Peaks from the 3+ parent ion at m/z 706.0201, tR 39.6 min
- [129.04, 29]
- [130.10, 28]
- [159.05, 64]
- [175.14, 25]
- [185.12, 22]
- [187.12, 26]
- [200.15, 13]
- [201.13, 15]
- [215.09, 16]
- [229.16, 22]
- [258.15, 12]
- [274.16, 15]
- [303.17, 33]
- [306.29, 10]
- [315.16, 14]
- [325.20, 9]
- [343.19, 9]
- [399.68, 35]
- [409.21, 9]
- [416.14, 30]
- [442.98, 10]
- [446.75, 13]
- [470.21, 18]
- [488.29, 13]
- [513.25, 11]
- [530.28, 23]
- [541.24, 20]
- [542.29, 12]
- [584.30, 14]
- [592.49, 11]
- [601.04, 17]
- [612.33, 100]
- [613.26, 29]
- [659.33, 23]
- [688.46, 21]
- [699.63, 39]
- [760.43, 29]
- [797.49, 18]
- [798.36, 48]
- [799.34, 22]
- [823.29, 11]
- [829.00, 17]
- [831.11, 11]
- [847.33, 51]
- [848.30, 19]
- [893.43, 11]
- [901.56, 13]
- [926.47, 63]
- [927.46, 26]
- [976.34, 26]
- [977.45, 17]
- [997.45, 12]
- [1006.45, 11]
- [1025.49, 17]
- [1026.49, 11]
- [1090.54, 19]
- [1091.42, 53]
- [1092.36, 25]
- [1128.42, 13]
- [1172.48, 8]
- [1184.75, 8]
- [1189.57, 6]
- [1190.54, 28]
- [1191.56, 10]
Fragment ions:
- 129.04: a1
- 159.05: imm. W
- 175.14: y1
- 303.17: y3
- 399.68: b7(2+)
- 416.14: y4
- 470.21: b4
- 530.28: y5
- 541.24: b5
- 584.30: a6
- 612.33: b6
- 613.26: b6 13C
- 659.33: y6
- 760.43: y7
- 798.36: b7
- 799.34: b7 13C
- 847.33: y8
- 848.30: y8 13C
- 926.47: b8
- 927.46: b8 13C
- 976.34: y9
- 977.45: y9 13C
- 1025.49: b9
- 1026.49: b9 13C
- 1091.42: y10
- 1092.36: y10 13C
- 1172.48: y11-18
- 1190.54: y11
- 1191.56: y11 13C
Possible identities:
  RIAEAAWQVN[+0.9840]ESTENIGAR: 70%
  RIAEAAWQ[+0.9840]VNESTENIGAR: 15%
  RIAEAAWQVNESTENIGAR selected as M+1: 5%
Measured neutral mass: 2115.038 Da

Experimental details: Proteolysis was carried out with trypsin. Tandem mass spectra were obtained on Orbitrap Fusion by means of HCD fragmentation. MS2 resolution: low (0.5 m/z tolerance).